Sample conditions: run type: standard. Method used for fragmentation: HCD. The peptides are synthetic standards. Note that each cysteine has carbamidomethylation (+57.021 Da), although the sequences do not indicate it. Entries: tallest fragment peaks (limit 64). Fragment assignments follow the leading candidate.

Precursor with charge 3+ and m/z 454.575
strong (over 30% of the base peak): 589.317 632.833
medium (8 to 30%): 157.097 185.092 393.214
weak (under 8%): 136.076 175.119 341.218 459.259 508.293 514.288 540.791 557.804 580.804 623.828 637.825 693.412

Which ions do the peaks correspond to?
175.12 y1, 459.26 y6++, 540.79 y7++, 589.32 y8++, 393.21 y8+++, 632.83 y9++, 185.09 b2, 580.80 y8-NH3++, 623.83 y9-H2O++, 157.10 a2, 136.08 imm. Y

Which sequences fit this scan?
  PSPYWRLTWR	99%